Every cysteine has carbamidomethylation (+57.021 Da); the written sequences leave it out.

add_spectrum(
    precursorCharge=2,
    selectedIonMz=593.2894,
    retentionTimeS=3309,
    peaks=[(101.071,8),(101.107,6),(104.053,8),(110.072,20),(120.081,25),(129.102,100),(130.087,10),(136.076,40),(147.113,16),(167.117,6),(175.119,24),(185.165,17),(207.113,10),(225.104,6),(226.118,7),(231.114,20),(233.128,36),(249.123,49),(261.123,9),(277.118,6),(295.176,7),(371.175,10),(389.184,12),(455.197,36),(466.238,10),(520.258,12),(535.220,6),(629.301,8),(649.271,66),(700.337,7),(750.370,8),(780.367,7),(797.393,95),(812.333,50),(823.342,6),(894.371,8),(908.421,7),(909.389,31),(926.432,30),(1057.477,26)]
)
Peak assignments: y1 (175.119), y4 (466.238), y5 (629.301), y6 (700.337), y7 (797.393), y8 (926.432), y9 (1057.477), b3 (389.184), y7-NH3 (780.367), y8-H2O (908.421), b3-H2O (371.175), a1 (101.107), Imm-M (104.053), Imm-F (120.081), Imm-Y (136.076)
Putative IDs:
1. KMEPAYSFGR, probability 0.99
Theoretical neutral mass: 1184.5648 Da
Matched intensity: 36%
Bonds covered: 7 of 9
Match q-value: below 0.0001
Measured neutral mass: 1184.564 Da
Residues whose order the peaks leave open: S7-G9

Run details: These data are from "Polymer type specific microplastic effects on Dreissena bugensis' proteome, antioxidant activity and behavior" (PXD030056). Organism: Dreissena rostriformis bugensis. The sample: material: digestive gland. Proteolytic enzyme: trypsin. Instrument | Q Exactive HF-X.